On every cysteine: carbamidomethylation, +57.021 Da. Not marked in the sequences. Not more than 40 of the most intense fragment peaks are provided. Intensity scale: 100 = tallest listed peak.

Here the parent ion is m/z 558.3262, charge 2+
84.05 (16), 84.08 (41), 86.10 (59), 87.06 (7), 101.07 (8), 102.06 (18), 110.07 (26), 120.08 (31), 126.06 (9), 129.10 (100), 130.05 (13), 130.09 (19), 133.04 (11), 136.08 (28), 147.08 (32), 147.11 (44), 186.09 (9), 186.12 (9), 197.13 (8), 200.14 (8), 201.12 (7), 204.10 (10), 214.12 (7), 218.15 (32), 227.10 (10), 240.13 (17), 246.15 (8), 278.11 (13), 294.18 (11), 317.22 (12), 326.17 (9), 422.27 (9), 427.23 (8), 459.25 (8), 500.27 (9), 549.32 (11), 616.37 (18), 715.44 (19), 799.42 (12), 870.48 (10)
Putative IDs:
1. [Acetyl]-TEKVEAVVAK (prob. 0.90)
Mods: acetylation on the N-terminus
Elemental formula: C49H86N12O17
Explained intensity: 51%
Bonds covered: 6 of 9
Taxon: Nematostella vectensis
Labelled peaks:
84.05 16 Imm-E-18
84.08 41 Imm-K-17
86.10 59 ?
87.06 7 ?
101.07 8 ?
102.06 18 Imm-E
110.07 26 ?
120.08 31 ?
126.06 9 ?
129.10 100 y1-18
130.05 13 ?
130.09 19 y1-17
133.04 11 ?
136.08 28 ?
147.08 32 ?
147.11 44 y1
186.09 9 ?
186.12 9 ?
197.13 8 ?
200.14 8 y2-18
201.12 7 y2-17
204.10 10 ?
214.12 7 ?
218.15 32 y2
227.10 10 ?
240.13 17 ?
246.15 8 ?
278.11 13 ?
294.18 11 ?
317.22 12 y3
326.17 9 ?
422.27 9 y8^2+
427.23 8 ?
459.25 8 ?
500.27 9 b4
549.32 11 precursor-18^2+
616.37 18 y6
715.44 19 y7
799.42 12 b7
870.48 10 ?

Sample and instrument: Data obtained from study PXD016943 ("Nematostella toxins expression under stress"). Taxon: Nematostella vectensis. Conditions of this sample: material: whole polyps (3 females pooled); strain: North Carolina population; treatment: control (20 °C, normal conditions). The protease used was trypsin. Instrument = Q Exactive; fragmentation = HCD.